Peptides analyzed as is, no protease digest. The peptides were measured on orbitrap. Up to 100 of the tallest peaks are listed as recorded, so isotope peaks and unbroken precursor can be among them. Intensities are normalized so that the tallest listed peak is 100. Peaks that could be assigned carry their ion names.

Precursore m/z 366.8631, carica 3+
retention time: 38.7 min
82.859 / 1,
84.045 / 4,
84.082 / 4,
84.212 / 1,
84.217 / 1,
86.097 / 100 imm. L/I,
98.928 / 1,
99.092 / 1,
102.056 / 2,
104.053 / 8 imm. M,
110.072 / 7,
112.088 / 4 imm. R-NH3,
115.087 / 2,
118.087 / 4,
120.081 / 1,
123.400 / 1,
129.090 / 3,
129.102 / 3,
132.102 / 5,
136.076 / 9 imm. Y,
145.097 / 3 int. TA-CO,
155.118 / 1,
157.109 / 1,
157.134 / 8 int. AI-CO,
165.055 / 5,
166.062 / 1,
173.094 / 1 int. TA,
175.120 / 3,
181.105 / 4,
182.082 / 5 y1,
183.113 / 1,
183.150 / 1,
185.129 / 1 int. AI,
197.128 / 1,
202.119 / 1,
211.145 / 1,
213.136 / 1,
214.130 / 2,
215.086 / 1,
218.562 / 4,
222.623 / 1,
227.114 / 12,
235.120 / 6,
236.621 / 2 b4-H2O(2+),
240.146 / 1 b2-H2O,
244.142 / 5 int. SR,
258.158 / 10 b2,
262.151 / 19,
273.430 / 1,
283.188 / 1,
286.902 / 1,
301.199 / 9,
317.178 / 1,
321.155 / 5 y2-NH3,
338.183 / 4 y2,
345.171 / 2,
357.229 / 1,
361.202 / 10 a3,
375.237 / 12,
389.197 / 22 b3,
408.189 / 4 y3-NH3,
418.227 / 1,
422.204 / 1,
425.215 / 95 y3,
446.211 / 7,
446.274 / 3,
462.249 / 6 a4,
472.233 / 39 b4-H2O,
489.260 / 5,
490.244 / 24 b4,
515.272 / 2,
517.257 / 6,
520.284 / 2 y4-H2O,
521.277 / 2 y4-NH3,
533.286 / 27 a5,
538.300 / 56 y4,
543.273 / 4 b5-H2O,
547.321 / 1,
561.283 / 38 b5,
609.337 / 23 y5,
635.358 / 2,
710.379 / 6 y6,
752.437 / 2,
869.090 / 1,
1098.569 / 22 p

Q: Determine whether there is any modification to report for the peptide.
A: None to report.

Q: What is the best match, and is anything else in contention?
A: RTMTAISRY
Estimated confidence: firm

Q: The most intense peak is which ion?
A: m/z 86.097 is labelled imm. L/I, which refers to the immonium ion of leucine or isoleucine.